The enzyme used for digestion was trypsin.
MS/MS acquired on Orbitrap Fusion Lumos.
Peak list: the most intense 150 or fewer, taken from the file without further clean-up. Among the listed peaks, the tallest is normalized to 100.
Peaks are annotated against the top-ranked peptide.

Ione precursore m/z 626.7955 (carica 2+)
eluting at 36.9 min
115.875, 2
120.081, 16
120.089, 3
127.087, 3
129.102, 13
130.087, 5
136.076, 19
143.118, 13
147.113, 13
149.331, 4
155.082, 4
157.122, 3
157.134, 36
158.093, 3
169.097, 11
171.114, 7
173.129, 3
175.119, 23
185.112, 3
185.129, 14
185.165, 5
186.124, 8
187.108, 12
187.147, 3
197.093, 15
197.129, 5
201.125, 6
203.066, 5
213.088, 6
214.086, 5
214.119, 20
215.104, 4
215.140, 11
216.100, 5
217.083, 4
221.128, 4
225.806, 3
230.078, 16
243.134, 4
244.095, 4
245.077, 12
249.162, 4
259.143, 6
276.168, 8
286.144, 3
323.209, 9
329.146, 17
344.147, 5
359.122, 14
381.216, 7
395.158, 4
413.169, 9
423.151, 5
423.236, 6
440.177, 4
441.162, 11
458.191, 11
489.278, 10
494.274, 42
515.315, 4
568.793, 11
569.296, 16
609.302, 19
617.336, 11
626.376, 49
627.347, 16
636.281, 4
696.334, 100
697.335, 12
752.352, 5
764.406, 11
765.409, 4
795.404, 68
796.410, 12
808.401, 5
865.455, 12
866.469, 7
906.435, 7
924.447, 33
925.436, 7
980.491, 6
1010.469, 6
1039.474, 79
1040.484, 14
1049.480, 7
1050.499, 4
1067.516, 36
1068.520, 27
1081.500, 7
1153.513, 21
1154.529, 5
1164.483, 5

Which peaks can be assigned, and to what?
120.081 (imm. F) | 158.093 (y1-NH3) | 169.097 (VS-H2O internal) | 175.119 (y1) | 186.124 (a2) | 187.108 (VS internal) | 197.093 (b2-NH3) | 203.066 (SD internal) | 214.119 (b2) | 217.083 (DE-CO internal) | 230.078 (ND internal) | 245.077 (DE internal) | 259.143 (y2-NH3) | 276.168 (y2) | 329.146 (b3) | 344.147 (DEV internal) | 359.122 (NDE internal) | 423.236 (y3) | 440.177 (b4-H2O) | 441.162 (b4-NH3) | 458.191 (b4) | 494.274 (y4) | 609.302 (y5) | 696.334 (y6) | 697.335 (y6 iso1) | 795.404 (y7) | 796.410 (y7 iso1) | 906.435 (y8-H2O) | 924.447 (y8) | 1039.474 (y9) | 1040.484 (y9 iso1) | 1153.513 (y10)

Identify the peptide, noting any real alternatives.
VNDEVSDAFTR
Reliability: 0.99

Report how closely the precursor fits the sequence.
By calculation the m/z is 626.7938, which means an error of +2.6 ppm.

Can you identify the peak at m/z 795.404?
The ion at m/z 795.404 is y7, corresponding to the last 7 residues (VSDAFTR), charge 1+.